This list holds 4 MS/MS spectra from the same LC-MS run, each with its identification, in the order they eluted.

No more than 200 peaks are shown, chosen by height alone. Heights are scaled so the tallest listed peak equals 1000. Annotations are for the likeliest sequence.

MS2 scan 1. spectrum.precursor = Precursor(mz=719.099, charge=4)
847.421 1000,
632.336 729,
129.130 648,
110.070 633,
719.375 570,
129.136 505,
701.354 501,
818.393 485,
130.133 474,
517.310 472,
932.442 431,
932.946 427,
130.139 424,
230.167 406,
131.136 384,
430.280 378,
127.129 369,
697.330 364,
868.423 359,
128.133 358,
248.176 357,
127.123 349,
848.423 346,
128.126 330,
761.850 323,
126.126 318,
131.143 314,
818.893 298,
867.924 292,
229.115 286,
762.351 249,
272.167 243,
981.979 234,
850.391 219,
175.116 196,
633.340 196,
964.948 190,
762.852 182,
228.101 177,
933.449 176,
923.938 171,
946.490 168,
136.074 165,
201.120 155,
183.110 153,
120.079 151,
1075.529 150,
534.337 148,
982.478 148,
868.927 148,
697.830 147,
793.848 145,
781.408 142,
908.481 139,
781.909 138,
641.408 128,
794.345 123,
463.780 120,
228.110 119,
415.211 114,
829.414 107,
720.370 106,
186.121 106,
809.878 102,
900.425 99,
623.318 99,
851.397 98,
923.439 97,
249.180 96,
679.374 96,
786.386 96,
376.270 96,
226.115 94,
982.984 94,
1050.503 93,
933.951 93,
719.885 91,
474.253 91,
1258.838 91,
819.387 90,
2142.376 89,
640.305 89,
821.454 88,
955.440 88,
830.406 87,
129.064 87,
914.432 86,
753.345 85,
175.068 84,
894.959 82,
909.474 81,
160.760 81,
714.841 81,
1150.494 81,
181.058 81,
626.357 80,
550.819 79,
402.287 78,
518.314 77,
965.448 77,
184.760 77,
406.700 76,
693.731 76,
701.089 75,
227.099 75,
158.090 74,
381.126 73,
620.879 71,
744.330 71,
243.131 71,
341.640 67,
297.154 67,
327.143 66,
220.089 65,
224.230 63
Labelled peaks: 175.12 y1, 272.17 y2, 793.85 y13++, 850.39 y14++, 430.28 b2, 517.31 b3, 632.34 b4, 847.42 b6, 946.49 b7, 1075.53 b8, 900.43 b22+++, 158.09 y1-NH3, 786.39 y6-NH3, 761.85 y13-CH4SO++, 818.39 y14-CH4SO++, 955.44 y16-H2O++, 701.35 b5-H2O, 829.41 b6-H2O, 402.29 a2, 714.84 prec-NH3++++, 110.07 Imm-H, 230.17 intact tag, 126.13 reporter, 127.12 reporter, 127.13 reporter, 128.13 reporter, 128.13 reporter, 129.13 reporter, 129.14 reporter, 130.13 reporter, 130.14 reporter, 131.14 reporter, 131.14 reporter, 518.31 b3 isotope, 633.34 b4 isotope, 762.35 y13-CH4SO++ isotope, 762.85 y13-CH4SO++ 2nd isotope, 794.35 y13++ isotope, 818.89 y14-CH4SO++ isotope, 819.39 y14-CH4SO++ 2nd isotope, 848.42 b6 isotope
Proposed peptides:
1) [TMT6plex]-SISN[Deamidated]SQVEVLENC[Carbamidomethyl]GHSVVM[Oxidation]ERPR [90%]

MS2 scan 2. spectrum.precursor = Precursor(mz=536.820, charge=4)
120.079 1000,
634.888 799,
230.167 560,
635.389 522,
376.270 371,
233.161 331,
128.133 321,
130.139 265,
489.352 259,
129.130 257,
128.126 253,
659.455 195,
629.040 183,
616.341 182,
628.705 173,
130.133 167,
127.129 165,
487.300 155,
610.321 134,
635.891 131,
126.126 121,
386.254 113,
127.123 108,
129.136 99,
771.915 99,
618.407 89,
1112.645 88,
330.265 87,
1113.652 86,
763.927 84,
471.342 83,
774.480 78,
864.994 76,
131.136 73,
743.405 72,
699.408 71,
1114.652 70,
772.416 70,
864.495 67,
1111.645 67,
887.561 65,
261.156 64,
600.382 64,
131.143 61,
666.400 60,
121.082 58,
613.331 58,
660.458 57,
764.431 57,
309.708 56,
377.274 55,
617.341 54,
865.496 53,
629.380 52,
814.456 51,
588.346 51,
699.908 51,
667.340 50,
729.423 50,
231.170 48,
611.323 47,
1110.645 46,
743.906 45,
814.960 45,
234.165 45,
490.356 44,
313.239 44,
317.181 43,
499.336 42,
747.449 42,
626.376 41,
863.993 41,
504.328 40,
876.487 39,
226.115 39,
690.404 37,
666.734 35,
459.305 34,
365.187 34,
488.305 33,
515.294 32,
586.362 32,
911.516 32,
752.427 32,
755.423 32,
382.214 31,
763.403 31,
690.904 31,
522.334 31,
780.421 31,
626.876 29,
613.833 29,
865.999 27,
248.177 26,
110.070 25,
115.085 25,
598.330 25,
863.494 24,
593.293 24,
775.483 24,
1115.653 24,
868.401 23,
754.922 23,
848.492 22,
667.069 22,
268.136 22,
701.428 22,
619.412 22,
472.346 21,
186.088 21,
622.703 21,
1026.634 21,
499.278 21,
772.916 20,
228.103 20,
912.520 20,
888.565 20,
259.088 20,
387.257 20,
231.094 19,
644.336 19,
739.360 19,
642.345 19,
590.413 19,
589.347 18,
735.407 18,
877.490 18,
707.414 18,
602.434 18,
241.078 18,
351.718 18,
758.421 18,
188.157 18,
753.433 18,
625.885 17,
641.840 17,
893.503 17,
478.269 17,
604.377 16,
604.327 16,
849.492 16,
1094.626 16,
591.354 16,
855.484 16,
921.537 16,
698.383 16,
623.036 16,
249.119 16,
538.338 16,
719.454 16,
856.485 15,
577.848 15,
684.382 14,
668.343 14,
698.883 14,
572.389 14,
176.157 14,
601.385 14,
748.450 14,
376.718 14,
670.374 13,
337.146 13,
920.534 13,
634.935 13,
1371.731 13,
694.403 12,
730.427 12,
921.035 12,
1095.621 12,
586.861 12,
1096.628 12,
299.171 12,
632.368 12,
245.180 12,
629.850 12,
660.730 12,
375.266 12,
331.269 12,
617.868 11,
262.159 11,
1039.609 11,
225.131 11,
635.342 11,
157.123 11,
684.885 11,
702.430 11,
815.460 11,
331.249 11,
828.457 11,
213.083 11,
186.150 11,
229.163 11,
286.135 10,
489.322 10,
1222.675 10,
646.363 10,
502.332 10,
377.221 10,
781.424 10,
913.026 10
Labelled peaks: 376.27 y1, 489.35 y2, 245.18 y2++, 602.43 y3, 659.46 y4, 774.48 y5, 887.56 y6, 522.33 y7++, 586.36 y8++, 634.89 y9++, 699.41 y10++, 763.93 y11++, 628.71 y12+++, 666.40 y13+++, 261.16 b2, 618.41 b3, 309.71 b3++, 747.45 b4, 876.49 b5, 743.41 b10++, 771.92 b11++, 828.46 b12++, 471.34 y2-H2O, 1026.63 y7-NH3, 577.85 y8-NH3++, 625.89 y9-H2O++, 626.38 y9-NH3++, 690.40 y10-H2O++, 754.92 y11-H2O++, 478.27 b6-H2O++, 763.40 b11-NH3++, 233.16 a2, 590.41 a3, 719.45 a4, 848.49 a5, 226.12 internal PQ, 231.09 internal EE-CO, 241.08 internal EE-H2O, 259.09 internal EE, 286.14 internal LDG, 382.21 internal PQR, 459.31 internal K[TMT6plex]E-CO, 487.30 internal K[TMT6plex]E, 598.33 internal K[TMT6plex]EE-H2O, 600.38 internal LK[TMT6plex]E, 610.32 internal PQRLD, 616.34 internal K[TMT6plex]EE, 667.34 internal PQRLDG, 729.42 internal LK[TMT6plex]EE, 120.08 Imm-F, 230.17 intact tag, 126.13 reporter, 127.12 reporter, 127.13 reporter, 128.13 reporter, 128.13 reporter, 129.13 reporter, 129.14 reporter, 130.13 reporter, 130.14 reporter, 131.14 reporter, 131.14 reporter, 121.08 Imm-F isotope, 231.17 intact tag isotope, 234.17 a2 isotope, 262.16 b2 isotope, 377.27 y1 isotope, 472.35 y2-H2O isotope, 488.31 internal K[TMT6plex]E isotope, 490.36 y2 isotope, 586.86 y8++ isotope, 601.39 internal LK[TMT6plex]E isotope, 611.32 internal PQRLD isotope, 617.34 internal K[TMT6plex]EE isotope, 619.41 b3 isotope, 626.88 y9-NH3++ isotope, 629.04 y12+++ isotope, 629.38 y12+++ 2nd isotope, 635.39 y9++ isotope, 635.89 y9++ 2nd isotope, 660.46 y4 isotope, 666.73 y13+++ isotope, 667.07 y13+++ 2nd isotope, 668.34 internal PQRLDG isotope, 690.90 y10-H2O++ isotope, 699.91 y10++ isotope, 730.43 internal LK[TMT6plex]EE isotope, 743.91 b10++ isotope, 748.45 b4 isotope, 755.42 y11-H2O++ isotope, 764.43 y11++ isotope, 772.42 b11++ isotope, 772.92 b11++ 2nd isotope, 775.48 y5 isotope, 849.49 a5 isotope, 877.49 b5 isotope, 888.57 y6 isotope
Proposed peptides:
1) FLK[TMT6plex]EEPQRLDGLLK[TMT6plex] [99%]

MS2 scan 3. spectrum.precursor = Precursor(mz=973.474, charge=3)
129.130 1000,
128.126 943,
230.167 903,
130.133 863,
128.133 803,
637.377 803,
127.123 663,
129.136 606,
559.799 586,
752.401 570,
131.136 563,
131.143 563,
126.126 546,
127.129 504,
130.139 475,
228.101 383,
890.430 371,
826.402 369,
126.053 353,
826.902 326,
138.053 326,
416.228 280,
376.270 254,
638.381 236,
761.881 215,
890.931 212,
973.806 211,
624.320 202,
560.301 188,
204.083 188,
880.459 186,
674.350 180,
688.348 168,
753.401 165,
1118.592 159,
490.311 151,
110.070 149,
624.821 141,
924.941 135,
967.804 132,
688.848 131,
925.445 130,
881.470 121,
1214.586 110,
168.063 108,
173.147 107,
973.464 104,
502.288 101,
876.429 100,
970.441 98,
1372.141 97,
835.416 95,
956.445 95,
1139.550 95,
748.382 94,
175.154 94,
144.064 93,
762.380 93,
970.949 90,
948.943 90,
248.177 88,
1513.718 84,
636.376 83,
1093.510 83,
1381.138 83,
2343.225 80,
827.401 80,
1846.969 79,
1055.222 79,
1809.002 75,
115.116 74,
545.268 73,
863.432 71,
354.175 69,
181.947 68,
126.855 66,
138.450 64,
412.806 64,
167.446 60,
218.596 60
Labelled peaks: 376.27 y1, 490.31 y2, 637.38 y3, 752.40 y4, 880.46 y5, 1139.55 y7, 416.23 b2, 545.27 b3, 502.29 b5++, 1118.59 b6, 559.80 b6++, 624.32 b7++, 688.35 b8++, 761.88 b9++, 826.40 b10++, 890.43 b11++, 970.44 b12++, 863.43 y5-NH3, 967.80 prec-NH3+++, 230.17 intact tag, 126.13 reporter, 127.12 reporter, 127.13 reporter, 128.13 reporter, 128.13 reporter, 129.13 reporter, 129.14 reporter, 130.13 reporter, 130.14 reporter, 131.14 reporter, 131.14 reporter, 560.30 b6++ isotope, 624.82 b7++ isotope, 638.38 y3 isotope, 688.85 b8++ isotope, 753.40 y4 isotope, 762.38 b9++ isotope, 826.90 b10++ isotope, 827.40 b10++ 2nd isotope, 881.47 y5 isotope, 890.93 b11++ isotope, 970.95 b12++ isotope
Proposed peptides:
1) [TMT6plex]-ADETK[TMT6plex]DEQFEQC[Carbamidomethyl]VQN[Deamidated]FNK[TMT6plex] [99%]

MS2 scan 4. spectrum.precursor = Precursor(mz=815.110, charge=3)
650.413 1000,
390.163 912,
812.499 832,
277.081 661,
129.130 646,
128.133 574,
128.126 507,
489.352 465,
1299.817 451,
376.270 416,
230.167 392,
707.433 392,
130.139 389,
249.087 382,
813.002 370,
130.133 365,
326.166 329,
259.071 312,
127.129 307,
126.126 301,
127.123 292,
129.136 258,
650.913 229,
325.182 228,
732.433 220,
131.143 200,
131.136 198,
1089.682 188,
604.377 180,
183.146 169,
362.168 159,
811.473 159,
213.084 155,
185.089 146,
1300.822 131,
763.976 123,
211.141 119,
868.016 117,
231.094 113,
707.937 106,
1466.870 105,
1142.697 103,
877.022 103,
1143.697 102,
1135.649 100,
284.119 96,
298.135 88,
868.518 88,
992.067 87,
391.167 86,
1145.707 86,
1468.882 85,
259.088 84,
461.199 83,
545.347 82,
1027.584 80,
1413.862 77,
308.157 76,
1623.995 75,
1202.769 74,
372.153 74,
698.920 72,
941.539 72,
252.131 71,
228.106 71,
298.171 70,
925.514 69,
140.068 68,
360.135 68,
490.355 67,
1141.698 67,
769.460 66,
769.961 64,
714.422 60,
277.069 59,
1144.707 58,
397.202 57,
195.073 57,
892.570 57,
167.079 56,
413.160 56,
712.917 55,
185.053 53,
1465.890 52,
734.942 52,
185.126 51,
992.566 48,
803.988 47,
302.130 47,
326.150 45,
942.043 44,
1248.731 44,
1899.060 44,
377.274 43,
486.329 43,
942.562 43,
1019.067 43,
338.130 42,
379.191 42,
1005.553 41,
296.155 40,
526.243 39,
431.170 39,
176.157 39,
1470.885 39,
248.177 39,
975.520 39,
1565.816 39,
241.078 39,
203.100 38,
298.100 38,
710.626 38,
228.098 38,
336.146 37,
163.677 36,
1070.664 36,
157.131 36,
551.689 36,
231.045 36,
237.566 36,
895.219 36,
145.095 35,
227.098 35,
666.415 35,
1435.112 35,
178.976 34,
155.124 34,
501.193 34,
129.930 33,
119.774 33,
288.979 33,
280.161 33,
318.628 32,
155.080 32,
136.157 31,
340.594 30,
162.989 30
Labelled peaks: 376.27 y1, 489.35 y2, 604.38 y3, 732.43 y4, 1089.68 y5, 545.35 y5++, 1202.77 y6, 1299.82 y7, 650.41 y7++, 1413.86 y8, 707.43 y8++, 763.98 y9++, 1624.00 y10, 812.50 y10++, 877.02 y11++, 941.54 y12++, 992.07 y13++, 1027.58 y14++, 277.08 b2, 390.16 b3, 461.20 b4, 714.42 y4-H2O, 698.92 y8-NH3++, 803.99 y10-NH3++, 868.02 y11-H2O++, 1019.07 y14-NH3++, 213.08 b2-CH4SO, 259.07 b2-H2O, 326.17 b3-CH4SO, 372.15 b3-H2O, 397.20 b4-CH4SO, 249.09 a2, 362.17 a3, 157.13 internal IA-CO, 183.15 internal PL-CO, 185.13 internal IA, 203.10 internal TE-CO, 211.14 internal PL, 227.10 internal EP, 231.09 internal TE, 241.08 internal EE-H2O, 259.09 internal EE, 284.12 internal ATE-H2O, 302.13 internal ATE, 325.18 internal PLN, 360.14 internal TEE, 431.17 internal ATEE, 811.47 internal PIK[TMT6plex]QD, 892.57 internal PLNPIK[TMT6plex], 230.17 intact tag, 126.13 reporter, 127.12 reporter, 127.13 reporter, 128.13 reporter, 128.13 reporter, 129.13 reporter, 129.14 reporter, 130.13 reporter, 130.14 reporter, 131.14 reporter, 131.14 reporter, 377.27 y1 isotope, 391.17 b3 isotope, 490.36 y2 isotope, 650.91 y7++ isotope, 707.94 y8++ isotope, 813.00 y10++ isotope, 868.52 y11-H2O++ isotope, 942.04 y12++ isotope, 992.57 y13++ isotope, 1300.82 y7 isotope
Proposed peptides:
1) M[Oxidation]EIATEEPLNPIK[TMT6plex]QDIK[TMT6plex] [99%]

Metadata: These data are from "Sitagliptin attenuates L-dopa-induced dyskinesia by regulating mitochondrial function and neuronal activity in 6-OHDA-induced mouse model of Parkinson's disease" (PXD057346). Material from Mus musculus was analysed. The sample: run type: fraction series; material: striatum; mixed conditions: vehicle + L-dopa and sitagliptin + L-dopa; fraction: fraction 09. The digest was prepared with trypsin. Fragmentation was carried out by HCD, with Orbitrap Exploris 240 as the instrument.